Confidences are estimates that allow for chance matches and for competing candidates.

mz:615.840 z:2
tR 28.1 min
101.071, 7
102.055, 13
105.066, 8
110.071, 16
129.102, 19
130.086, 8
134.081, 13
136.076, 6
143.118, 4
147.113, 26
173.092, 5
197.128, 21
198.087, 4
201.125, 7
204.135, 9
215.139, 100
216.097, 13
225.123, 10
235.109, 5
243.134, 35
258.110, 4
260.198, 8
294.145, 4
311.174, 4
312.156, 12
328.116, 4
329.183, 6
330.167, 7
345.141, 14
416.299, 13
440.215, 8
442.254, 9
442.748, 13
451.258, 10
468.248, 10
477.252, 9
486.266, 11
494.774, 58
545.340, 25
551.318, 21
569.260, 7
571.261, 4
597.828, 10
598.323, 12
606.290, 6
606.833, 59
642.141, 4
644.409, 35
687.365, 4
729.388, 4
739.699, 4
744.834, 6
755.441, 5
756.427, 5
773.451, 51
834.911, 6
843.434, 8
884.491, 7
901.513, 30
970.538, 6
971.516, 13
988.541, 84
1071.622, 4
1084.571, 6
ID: ELSQEVERLK
Certainty: 0.99
Molecular formula: C52H91N15O19; Monoisotopic mass: 1229.6616 Da; Matched intensity: 81%; Organism: Homo sapiens; Measured neutral mass: 1229.665 Da; Residues the ladder does not order: none
Peak labels: imm Q = 101.071; a(1) = 102.055; y(1)-H2O = 129.102; y(1)-NH3 = 130.086; y(1) = 147.113; int(SQ-H2O) = 198.087; int(LS) = 201.125; a(2) = 215.139; int(SQ) = 216.097; b(2)-H2O = 225.123; b(2) = 243.134; int(QE) = 258.110; y(2) = 260.198; int(LSQ-H2O) = 311.174; b(3)-H2O = 312.156; int(LSQ) = 329.183; b(3) = 330.167; int(SQE) = 345.141; y(3) = 416.299; b(4)-H2O = 440.215; y(7)-H2O(2+) = 442.254; y(7)-NH3(2+) = 442.748; y(7)(2+) = 451.258; y(8)-NH3(2+) = 486.266; y(8)(2+) = 494.774; y(4) = 545.340; y(9)(2+) = 551.318; b(5)-H2O = 569.260; precursor-H2O(2+) = 606.833; y(5) = 644.409; y(6)-H2O = 755.441; y(6)-NH3 = 756.427; y(6) = 773.451; y(7)-NH3 = 884.491; y(7) = 901.513; y(8)-H2O = 970.538; y(8)-NH3 = 971.516; y(8) = 988.541; b(9) = 1084.571

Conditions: Sample organism: Homo sapiens. Protein digestion was performed with trypsin. The fragments were produced by HCD.